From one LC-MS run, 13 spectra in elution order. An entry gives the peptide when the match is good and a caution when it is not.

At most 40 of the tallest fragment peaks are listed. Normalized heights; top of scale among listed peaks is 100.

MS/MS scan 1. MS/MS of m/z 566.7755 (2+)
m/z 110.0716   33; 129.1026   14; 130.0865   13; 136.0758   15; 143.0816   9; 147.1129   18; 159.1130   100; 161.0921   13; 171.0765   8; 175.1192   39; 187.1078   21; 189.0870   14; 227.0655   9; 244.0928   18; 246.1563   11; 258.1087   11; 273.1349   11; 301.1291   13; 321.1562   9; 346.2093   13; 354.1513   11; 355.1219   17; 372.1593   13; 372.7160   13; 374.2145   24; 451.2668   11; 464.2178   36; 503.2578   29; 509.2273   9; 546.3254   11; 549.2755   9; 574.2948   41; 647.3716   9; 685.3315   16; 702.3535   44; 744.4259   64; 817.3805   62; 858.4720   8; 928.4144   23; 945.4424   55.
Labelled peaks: y1+ (175.1192), y2+ (246.1563), y3+ (374.2145), y4+ (503.2578), y5+ (574.2948), y6+ (702.3535), y7+ (817.3805), y8+ (945.4424), b2+ (187.1078), y6-NH3+ (685.3315), y8-NH3+ (928.4144), y8-H2O++ (464.2178), a2+ (159.1130), internal QD (244.0928), internal EQ (258.1087)
Peptide call: SVQDQAEQAR via the M+1 peak
ID confidence: near certain
Chemical formula: C44H74N16O19 | Monoisotopic mass: 1130.5316 Da | Measured neutral mass: 1131.536 Da (M+1 peak)

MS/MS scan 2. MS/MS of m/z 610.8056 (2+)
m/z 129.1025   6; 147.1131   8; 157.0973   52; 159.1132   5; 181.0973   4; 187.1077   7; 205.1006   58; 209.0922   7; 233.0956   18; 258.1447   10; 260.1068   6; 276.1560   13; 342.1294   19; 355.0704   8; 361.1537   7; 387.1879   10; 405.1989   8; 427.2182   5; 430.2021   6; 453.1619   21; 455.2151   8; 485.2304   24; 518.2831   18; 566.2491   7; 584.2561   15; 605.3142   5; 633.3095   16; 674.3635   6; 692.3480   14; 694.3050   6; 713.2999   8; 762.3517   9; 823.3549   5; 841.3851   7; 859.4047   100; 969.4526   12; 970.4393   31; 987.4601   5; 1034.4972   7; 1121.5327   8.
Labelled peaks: y1+ (147.1131), y4+ (518.2831), y5+ (605.3142), y6+ (692.3480), y9+ (1034.4972), y10+ (1121.5327), b2+ (187.1077), y1-H2O+ (129.1025), a2+ (159.1132)
Peptide call: VSDNLSSEELK
ID confidence: very likely
Chemical formula: C50H85N13O22 | Monoisotopic mass: 1219.5932 Da | Measured neutral mass: 1219.597 Da | Termini: one end was not made by the enzyme

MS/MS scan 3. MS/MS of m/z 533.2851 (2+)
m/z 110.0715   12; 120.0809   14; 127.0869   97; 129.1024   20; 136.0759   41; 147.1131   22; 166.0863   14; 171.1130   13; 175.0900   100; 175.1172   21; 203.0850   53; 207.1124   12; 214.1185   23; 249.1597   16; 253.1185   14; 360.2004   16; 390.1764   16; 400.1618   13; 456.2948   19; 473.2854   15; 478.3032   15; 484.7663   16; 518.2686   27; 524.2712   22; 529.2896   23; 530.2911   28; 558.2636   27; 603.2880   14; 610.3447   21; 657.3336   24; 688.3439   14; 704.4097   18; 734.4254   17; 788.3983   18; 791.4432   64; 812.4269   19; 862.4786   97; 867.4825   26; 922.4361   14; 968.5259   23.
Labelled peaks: y1+ (147.1131), y4+ (478.3032), y7+ (734.4254), y8+ (791.4432), y9+ (862.4786), b2+ (203.0850), y1-H2O+ (129.1024), a2+ (175.0900), precursor-NH3++ (524.2712), Imm-F (120.0809)
Peptide call: AMAGGAQFAIK via the M+1 peak
ID confidence: near certain
Chemical formula: C47H77N13O13S | Monoisotopic mass: 1063.5485 Da | Measured neutral mass: 1064.556 Da (M+1 peak)

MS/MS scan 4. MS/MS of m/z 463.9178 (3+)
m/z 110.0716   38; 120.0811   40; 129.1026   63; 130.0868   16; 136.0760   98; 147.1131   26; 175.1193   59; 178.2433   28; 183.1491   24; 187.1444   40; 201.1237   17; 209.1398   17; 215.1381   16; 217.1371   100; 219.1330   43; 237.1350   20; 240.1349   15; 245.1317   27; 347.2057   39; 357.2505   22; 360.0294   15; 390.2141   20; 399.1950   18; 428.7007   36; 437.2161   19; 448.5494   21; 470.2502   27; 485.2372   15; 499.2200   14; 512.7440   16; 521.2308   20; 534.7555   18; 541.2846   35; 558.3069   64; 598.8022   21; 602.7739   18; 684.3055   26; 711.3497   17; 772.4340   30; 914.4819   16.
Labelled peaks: y1+ (175.1193), y4+ (470.2502), y5+ (541.2846), y8+ (914.4819), b11-H2O++ (598.8022), Imm-H (110.0716), Imm-Y (136.0760)
Peptide call: YPTLPYLATGHR via the M+1 peak
ID confidence: likely
Measured neutral mass: 1388.732 Da (M+1 peak)

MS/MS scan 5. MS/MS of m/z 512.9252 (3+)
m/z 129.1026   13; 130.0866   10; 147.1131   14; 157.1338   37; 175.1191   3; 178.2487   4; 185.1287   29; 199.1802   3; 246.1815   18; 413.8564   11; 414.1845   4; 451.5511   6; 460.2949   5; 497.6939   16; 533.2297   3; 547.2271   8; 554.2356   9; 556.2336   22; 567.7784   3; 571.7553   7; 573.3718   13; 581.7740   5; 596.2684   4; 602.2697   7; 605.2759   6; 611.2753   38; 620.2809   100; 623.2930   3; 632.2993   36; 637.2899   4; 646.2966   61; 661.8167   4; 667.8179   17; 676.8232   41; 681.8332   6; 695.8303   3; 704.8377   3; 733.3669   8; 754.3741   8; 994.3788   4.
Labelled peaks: y1+ (147.1131), y2+ (246.1815), y11++ (571.7553), y12++ (620.2809), y12+++ (413.8564), y13++ (676.8232), y13+++ (451.5511), y14++ (733.3669), b2+ (185.1287), y1-H2O+ (129.1026), y1-NH3+ (130.0866), y12-H2O++ (611.2753), y13-H2O++ (667.8179), a2+ (157.1338)
Peptide call: ALLPGEISQASGEVK with a calcium ion in place of two protons (+37.947 Da) (unlocalised)
ID confidence: toss-up
Measured neutral mass: 1535.754 Da

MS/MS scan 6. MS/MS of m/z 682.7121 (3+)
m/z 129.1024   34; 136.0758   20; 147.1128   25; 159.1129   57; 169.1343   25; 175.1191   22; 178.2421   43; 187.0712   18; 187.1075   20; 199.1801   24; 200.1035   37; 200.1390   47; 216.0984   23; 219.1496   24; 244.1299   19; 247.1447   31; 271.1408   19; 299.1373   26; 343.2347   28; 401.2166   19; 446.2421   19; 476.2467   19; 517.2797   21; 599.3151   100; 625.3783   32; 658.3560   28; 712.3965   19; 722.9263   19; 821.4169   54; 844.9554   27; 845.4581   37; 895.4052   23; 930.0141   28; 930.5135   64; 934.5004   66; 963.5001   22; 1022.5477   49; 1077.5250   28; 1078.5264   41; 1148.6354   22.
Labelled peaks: y1+ (147.1128), y5+ (476.2467), y14++ (722.9263), y16++ (844.9554), y18++ (930.0141), b2+ (187.1075), b3+ (244.1299), y1-H2O+ (129.1024), a2+ (159.1129), y16++ isotope (845.4581), y18++ isotope (930.5135)
Peptide call: SVGLEDLAARPPHLLSGGQK via the M+1 peak
ID confidence: very likely
Chemical formula: C89H149N27O28 | Monoisotopic mass: 2044.1065 Da | Measured neutral mass: 2045.114 Da (M+1 peak)

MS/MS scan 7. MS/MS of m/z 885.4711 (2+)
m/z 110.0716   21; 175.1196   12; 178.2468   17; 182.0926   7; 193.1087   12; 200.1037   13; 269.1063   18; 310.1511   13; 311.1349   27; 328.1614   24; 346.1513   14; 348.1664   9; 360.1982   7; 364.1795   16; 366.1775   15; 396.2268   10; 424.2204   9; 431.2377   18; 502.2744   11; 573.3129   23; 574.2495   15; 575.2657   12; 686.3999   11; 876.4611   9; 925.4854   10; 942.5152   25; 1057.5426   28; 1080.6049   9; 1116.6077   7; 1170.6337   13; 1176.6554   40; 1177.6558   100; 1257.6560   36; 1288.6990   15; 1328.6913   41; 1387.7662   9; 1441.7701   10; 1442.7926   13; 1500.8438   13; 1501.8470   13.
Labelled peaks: y1+ (175.1196), y3+ (360.1982), y4+ (431.2377), y5+ (502.2744), y6+ (573.3129), y7+ (686.3999), y9+ (942.5152), y10+ (1057.5426), y11+ (1170.6337), y12+ (1257.6560), y13+ (1328.6913), y14+ (1441.7701), b2+ (200.1037), b3+ (328.1614), y9-NH3+ (925.4854), b2-H2O+ (182.0926), b3-H2O+ (310.1511), b3-NH3+ (311.1349), b4-NH3+ (424.2204), precursor-NH3++ (876.4611)
Peptide call: QAQIASLDQQLAAAQGR via the M+1 peak
ID confidence: near certain
Chemical formula: C73H125N25O26 | Monoisotopic mass: 1767.9228 Da | Measured neutral mass: 1768.928 Da (M+1 peak)

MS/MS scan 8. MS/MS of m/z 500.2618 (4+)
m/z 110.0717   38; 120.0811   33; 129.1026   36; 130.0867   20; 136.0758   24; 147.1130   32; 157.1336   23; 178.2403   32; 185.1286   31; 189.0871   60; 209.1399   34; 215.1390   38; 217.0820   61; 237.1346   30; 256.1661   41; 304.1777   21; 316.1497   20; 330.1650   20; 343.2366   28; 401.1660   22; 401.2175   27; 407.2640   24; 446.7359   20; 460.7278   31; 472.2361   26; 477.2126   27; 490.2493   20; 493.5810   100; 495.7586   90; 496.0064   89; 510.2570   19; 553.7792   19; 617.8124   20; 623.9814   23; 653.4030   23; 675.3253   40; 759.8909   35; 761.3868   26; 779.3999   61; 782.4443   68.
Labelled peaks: y1+ (147.1130), y3+ (343.2366), y7+ (779.3999), y14++ (759.8909), b2+ (237.1346), b8++ (460.7278), b9++ (510.2570), b10++ (553.7792), b13+++ (477.2126), y1-H2O+ (129.1026), y1-NH3+ (130.0867), y7-H2O+ (761.3868), a2+ (209.1399), precursor-H2O++++ (495.7586), precursor-NH3++++ (496.0064), Imm-H (110.0717)
Peptide call: HVDKPEDVVSIGDIIPVK plus a calcium ion in place of two protons (+37.947 Da), site not determined
ID confidence: very likely
Measured neutral mass: 1997.018 Da

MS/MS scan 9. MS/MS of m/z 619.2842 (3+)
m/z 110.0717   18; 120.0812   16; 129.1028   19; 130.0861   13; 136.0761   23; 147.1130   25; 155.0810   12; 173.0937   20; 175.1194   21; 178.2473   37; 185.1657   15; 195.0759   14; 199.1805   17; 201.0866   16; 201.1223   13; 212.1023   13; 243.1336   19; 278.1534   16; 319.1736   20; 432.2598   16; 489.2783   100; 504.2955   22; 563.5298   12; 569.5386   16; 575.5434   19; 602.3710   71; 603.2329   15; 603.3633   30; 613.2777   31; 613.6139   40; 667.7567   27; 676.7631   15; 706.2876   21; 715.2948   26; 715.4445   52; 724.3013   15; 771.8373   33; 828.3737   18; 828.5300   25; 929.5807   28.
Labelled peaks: y1+ (147.1130), y2+ (278.1534), y13++ (715.2948), y14++ (771.8373), y15++ (828.3737), b2+ (201.0866), y1-H2O+ (129.1028), y1-NH3+ (130.0861), y13-H2O++ (706.2876), a2+ (173.0937), precursor-H2O+++ (613.2777), precursor-NH3+++ (613.6139)
Peptide call: EALIEAAAEGDDELLMK, carrying a potassium ion in place of a proton (+37.956 Da) at an undetermined site
ID confidence: toss-up
Measured neutral mass: 1854.831 Da

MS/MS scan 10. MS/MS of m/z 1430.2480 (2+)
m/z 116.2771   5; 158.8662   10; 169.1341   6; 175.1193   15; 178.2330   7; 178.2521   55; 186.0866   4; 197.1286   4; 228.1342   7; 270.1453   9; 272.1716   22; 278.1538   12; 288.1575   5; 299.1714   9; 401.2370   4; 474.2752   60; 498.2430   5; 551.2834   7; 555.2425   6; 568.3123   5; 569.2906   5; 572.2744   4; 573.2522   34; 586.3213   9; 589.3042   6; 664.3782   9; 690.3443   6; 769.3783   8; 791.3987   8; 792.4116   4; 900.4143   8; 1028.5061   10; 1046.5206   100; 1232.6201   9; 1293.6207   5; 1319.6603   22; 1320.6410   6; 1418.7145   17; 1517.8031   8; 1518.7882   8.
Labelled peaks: y2+ (278.1538), y4+ (474.2752), y5+ (589.3042), y6+ (690.3443), y7+ (791.3987), y10+ (1046.5206), y12+ (1232.6201), y13+ (1319.6603), y14+ (1418.7145), y15+ (1517.8031), b3+ (288.1575), b4+ (401.2370), b6+ (586.3213), y5-NH3+ (572.2744), y10-H2O+ (1028.5061), b3-H2O+ (270.1453), b6-H2O+ (568.3123), b6-NH3+ (569.2906), internal VP-CO (169.1341), internal NA (186.0866), internal VP (197.1286), internal IN (228.1342), internal INA (299.1714), internal PGTTTD (573.2522)
Peptide call: SSLINALTNQDLAVVSSVPGTTTDPVMK via the M+1 peak
ID confidence: very likely
Chemical formula: C122H208N32O44S | Monoisotopic mass: 2857.4743 Da | Measured neutral mass: 2858.481 Da (M+1 peak)

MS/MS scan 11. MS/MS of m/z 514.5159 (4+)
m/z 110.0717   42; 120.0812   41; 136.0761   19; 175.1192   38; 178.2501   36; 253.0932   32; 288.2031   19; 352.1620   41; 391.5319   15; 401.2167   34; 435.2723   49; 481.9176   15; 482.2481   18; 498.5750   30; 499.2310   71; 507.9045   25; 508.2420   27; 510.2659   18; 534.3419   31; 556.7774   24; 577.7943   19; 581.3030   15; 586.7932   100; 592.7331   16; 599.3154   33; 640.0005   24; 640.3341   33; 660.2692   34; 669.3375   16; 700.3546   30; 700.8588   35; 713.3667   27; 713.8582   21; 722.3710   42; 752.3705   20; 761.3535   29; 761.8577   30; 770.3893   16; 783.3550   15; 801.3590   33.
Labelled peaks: y1+ (175.1192), y2+ (288.2031), y3+ (435.2723), y4+ (534.3419), y10++ (586.7932), y13++ (722.3710), b2+ (253.0932), b3+ (352.1620), b4+ (499.2310), b6+ (669.3375), b7+ (770.3893), b14++ (761.3535), y10-H2O++ (577.7943), y13-H2O++ (713.3667), y13-NH3++ (713.8582), b7-H2O+ (752.3705), Imm-H (110.0717), Imm-F (120.0812), b14++ isotope (761.8577)
Peptide call: HDVFLGTLPVAFGEVFLR with a calcium ion in place of two protons (+37.947 Da); the site is not settled
ID confidence: very likely
Measured neutral mass: 2054.034 Da

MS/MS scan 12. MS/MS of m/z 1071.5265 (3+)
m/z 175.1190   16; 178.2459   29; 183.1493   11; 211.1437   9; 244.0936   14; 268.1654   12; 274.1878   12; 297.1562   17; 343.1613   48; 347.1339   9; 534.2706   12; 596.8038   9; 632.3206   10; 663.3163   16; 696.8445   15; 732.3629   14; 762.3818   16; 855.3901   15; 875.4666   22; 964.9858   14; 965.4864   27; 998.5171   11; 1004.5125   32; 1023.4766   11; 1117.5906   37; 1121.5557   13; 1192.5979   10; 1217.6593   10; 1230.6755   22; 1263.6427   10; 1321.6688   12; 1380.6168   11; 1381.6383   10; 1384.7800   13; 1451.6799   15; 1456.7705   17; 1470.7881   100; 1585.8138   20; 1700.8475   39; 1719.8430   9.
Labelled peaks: b11+ (1121.5557), b12+ (1192.5979), b12++ (596.8038), b13+ (1263.6427), b13++ (632.3206), b14++ (696.8445), b15++ (732.3629), b17++ (855.3901)
Peptide call: VVAGQHLSEAEAAEAMDIIMAGEATPAQIAAF
ID confidence: toss-up
Measured neutral mass: 3211.558 Da

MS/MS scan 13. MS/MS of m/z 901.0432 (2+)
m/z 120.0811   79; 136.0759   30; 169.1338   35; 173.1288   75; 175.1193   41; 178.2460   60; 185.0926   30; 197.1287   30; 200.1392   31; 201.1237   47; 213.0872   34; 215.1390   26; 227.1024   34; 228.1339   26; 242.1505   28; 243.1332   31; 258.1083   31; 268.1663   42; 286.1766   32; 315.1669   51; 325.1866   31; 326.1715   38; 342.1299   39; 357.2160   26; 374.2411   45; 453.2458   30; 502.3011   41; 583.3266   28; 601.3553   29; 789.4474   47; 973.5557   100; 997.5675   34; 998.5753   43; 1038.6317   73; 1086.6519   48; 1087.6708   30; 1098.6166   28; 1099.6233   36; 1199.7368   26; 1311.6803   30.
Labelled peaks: y3+ (374.2411), y5+ (502.3011), y8+ (789.4474), y11+ (1086.6519), y12+ (1199.7368), b3+ (286.1766), y3-NH3+ (357.2160), b3-H2O+ (268.1663), b6-H2O+ (583.3266), internal VGA (228.1339)
Peptide call: LATLAMLIALSTVGANLK via the M+1 peak
ID confidence: very likely
Chemical formula: C81H146N20O23S | Monoisotopic mass: 1799.0590 Da | Measured neutral mass: 1800.072 Da (M+1 peak)

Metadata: Sampled organism(s): Moorella thermoacetica ATCC 39073. Proteomics of the Moorella thermoacetica-CdS photosynthetic biohybrid system, aiming to clarify electron transport, CO2 fixation and energy production. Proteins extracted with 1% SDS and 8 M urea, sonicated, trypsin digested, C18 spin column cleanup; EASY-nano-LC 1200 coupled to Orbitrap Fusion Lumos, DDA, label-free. Sample conditions: strain: ATCC 39073. Cleaved with trypsin. Spectra from Orbitrap Fusion Lumos, fragmentation method HCD.